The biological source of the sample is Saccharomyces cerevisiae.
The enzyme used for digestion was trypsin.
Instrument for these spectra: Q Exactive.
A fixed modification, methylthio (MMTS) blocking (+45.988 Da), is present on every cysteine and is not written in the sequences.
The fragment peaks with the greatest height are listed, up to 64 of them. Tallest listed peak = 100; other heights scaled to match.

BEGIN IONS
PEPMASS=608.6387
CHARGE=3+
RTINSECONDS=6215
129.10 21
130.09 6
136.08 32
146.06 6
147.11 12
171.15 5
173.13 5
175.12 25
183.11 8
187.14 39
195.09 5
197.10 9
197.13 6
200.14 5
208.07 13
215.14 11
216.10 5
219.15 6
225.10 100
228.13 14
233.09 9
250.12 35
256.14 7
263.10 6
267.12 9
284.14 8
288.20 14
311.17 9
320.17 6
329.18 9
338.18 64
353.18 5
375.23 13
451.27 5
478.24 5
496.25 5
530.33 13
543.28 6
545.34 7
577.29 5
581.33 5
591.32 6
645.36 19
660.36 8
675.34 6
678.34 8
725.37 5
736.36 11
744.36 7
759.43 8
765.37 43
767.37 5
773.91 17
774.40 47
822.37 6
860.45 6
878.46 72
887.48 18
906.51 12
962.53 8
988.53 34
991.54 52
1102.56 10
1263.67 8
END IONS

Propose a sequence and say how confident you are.
#1 NYPWNDKFVDEIKR [near certain]

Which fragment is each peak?
m/z 136.08: imm(Y)
m/z 175.12: y1
m/z 200.14: y3-NH3^2+
m/z 250.12: a2
m/z 545.34: y4
m/z 660.36: y5
m/z 725.37: y11^2+
m/z 759.43: y6
m/z 773.91: y12^2+
m/z 906.51: y7
m/z 1263.67: y10

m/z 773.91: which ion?
Peak at m/z 773.91, assigned y12^2+: the last 12 residues (PWNDKFVDEIKR), charge 2+.